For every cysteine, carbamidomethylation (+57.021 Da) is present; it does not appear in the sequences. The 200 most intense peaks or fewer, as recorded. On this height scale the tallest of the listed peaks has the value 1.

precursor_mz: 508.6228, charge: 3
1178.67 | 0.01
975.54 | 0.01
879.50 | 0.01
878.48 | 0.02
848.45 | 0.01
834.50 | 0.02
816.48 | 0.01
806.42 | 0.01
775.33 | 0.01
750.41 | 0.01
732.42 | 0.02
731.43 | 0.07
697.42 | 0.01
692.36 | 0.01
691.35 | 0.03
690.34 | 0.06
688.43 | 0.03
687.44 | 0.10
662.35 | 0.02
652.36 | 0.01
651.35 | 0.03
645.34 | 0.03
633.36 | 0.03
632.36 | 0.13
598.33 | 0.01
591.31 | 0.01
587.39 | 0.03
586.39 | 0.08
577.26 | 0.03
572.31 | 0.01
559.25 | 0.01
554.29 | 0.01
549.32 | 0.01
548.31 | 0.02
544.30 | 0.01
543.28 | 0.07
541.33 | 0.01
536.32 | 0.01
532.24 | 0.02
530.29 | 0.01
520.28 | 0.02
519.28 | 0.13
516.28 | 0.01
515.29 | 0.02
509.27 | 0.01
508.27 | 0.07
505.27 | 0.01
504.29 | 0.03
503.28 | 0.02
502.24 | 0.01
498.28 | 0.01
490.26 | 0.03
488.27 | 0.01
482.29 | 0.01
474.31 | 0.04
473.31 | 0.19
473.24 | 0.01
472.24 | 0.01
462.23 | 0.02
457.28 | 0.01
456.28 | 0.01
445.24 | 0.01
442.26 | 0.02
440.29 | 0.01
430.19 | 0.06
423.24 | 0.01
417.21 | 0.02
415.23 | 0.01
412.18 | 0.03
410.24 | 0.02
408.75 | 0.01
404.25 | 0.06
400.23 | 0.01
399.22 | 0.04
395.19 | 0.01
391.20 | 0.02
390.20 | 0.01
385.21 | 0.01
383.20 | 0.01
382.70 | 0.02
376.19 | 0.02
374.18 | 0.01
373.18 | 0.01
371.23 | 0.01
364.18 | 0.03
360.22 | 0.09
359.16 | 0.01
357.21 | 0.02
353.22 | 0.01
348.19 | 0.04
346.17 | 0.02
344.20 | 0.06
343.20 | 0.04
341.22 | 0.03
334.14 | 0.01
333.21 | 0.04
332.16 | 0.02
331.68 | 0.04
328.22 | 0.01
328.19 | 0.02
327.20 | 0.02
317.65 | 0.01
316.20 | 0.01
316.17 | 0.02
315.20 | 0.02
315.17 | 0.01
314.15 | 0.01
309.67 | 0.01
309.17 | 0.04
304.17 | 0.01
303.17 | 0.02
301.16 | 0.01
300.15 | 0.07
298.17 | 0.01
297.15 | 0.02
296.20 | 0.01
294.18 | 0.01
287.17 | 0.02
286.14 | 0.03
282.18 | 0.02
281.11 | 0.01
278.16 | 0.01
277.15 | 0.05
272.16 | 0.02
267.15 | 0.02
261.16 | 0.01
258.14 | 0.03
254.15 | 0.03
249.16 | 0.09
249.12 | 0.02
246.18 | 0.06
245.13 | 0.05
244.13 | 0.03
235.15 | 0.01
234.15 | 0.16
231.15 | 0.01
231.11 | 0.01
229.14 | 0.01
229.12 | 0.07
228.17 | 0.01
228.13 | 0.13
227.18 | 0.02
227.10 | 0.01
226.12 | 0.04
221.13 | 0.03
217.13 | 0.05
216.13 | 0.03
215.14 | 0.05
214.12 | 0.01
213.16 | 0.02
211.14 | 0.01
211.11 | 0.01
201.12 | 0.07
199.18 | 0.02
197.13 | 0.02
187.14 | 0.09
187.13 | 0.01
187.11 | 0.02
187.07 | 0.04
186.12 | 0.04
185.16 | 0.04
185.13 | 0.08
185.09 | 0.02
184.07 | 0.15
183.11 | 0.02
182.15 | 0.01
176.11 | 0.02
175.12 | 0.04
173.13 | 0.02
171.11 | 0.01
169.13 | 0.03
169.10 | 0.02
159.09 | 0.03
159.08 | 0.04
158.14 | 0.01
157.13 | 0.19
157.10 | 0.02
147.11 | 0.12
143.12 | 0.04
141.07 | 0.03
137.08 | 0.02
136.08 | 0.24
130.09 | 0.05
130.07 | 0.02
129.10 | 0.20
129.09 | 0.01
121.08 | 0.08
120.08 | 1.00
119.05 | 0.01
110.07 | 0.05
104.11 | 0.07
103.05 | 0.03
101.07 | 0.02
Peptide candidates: {"ADKDLFFTILNVK": "99%"}
Modifications: none | Formula: C72H114N16O20 | Theoretical neutral mass: 1522.8395 Da | Precursor mass error: +4.6 ppm | Share of listed intensity explained: 38% | Protein match: Myb-like domain-containing protein (NCU16541, V5IND8) | Position in protein: 37-49 | Observed mass: 1522.847 Da
Ions assigned:
- y1, 147.11
- y2, 246.18
- y3, 360.22
- y4, 473.31
- y5, 586.39
- y6, 687.44
- b2, 187.07
- b3, 315.17
- b4, 430.19
- b5, 543.28
- b6, 690.34
- y1-H2O, 129.10
- y1-NH3, 130.09
- y2-H2O, 228.17
- y3-NH3, 343.20
- y4-NH3, 456.28
- y7-H2O++, 408.75
- y8-H2O++, 482.29
- b3-H2O, 297.15
- b4-H2O, 412.18
- a2, 159.08
- a6, 662.35
- int. LNV, 327.20
- int. TIL, 328.22
- int. ILN, 341.22
- int. KDL, 357.21
- int. DKD, 359.16
- int. DLF, 376.19
- int. ILNV, 440.29
- int. TILN, 442.26
- int. DKDL, 472.24
- int. KDLF, 504.29
- immonium F, 120.08
- immonium F isotope, 121.08
- y4 isotope, 474.31
- y5 isotope, 587.39

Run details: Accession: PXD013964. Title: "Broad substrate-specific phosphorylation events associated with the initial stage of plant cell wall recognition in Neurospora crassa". The sample analysed here came from Neurospora crassa. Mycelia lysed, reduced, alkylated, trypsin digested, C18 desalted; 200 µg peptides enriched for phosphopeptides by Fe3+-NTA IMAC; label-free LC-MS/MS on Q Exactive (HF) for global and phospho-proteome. Conditions of this sample: strain: FGSC 2489; genotype: wild type; medium: Vogel's salts, pre-grown on 2% sucrose; treatment: glucomannodextrins; dose: 2 mM; time: 2 minute. Digestion of the proteins employed trypsin.